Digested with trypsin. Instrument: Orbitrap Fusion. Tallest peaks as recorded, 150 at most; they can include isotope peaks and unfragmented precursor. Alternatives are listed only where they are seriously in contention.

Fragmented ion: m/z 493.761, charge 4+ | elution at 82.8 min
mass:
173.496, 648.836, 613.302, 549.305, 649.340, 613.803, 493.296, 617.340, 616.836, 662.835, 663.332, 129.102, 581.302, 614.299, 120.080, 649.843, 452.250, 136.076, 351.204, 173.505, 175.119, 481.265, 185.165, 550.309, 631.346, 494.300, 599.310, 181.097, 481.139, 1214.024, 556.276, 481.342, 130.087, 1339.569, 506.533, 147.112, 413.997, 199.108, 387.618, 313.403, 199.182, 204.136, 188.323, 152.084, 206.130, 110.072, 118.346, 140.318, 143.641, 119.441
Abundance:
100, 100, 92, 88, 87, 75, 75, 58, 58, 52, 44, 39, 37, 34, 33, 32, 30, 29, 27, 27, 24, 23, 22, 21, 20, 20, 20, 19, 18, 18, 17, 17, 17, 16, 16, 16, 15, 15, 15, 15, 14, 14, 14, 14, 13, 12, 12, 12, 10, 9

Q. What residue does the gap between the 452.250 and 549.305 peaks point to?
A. Delta = 97.055; match: proline (P) (residue mass 97.053).

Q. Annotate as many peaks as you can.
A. 120.080: F immonium, 129.102: y1-H2O, 130.087: y1-NH3, 136.076: Y immonium, 147.112: y1, 204.136: y2, 351.204: y3, 452.250: y4, 549.305: y5, 550.309: y5 iso1, 556.276: b8^2, 613.302: b9^2, 613.803: b9^2 iso1, 614.299: b9^2 iso2, 631.346: y6-NH3, 662.835: b10^2, 663.332: b10^2 iso1

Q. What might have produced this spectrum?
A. M[Oxidation]QYNRRFVNVVPTFGK
Confidence: 0.99

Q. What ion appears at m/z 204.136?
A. The peak at m/z 204.136 is assigned to y2, which represents the last 2 residues (GK), charge 1+.